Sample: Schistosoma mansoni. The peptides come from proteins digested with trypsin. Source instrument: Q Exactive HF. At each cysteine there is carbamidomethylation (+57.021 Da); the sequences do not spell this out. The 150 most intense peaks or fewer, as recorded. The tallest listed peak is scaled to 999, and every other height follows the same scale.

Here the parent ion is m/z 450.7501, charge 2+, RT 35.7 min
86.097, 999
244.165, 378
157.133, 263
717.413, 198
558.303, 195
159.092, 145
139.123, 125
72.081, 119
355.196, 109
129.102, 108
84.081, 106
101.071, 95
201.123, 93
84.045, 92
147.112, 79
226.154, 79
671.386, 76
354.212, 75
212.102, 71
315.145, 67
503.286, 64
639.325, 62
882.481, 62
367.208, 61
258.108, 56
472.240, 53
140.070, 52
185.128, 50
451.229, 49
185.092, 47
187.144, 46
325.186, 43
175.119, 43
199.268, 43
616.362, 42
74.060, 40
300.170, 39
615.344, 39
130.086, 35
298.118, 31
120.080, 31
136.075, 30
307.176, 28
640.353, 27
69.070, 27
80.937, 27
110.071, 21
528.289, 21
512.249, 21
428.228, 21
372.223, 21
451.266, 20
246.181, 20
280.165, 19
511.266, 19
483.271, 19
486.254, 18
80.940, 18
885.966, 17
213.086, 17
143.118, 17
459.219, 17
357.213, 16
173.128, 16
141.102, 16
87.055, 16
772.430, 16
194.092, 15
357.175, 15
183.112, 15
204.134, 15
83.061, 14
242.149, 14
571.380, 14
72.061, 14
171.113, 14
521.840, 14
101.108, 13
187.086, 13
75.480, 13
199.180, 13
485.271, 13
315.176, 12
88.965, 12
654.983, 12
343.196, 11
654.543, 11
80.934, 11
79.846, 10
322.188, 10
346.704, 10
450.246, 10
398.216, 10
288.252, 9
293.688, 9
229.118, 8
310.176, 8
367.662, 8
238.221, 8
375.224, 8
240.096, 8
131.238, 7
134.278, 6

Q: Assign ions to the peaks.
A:
147.112  y1
244.165  y2
372.223  y3
558.303  y4
671.386  y5
772.430  y6
343.196  b3
129.102  y1-18
130.086  y1-17
226.154  y2-18
354.212  y3-18
355.196  y3-17
212.102  b2-18
213.086  b2-17
325.186  b3-18
511.266  b4-18
512.249  b4-17
639.325  b5-18
101.071  a1
300.170  internal IW
315.145  internal WQ
428.228  internal IWQ
74.060  imm. T
84.045  imm. Q-17
84.081  imm. K-17
86.097  imm. L/I
101.108  imm. K
159.092  imm. W

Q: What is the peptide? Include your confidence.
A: QTIWQPK
Match confidence: confident, 99%

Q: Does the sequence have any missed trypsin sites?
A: None present.

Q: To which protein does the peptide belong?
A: Putative pdz and lim domain protein (G4VPH8), residues 124 to 130.

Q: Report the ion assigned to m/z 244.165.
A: The peak at m/z 244.165 belongs to y2, i.e. the last 2 residues (PK), charge 1+.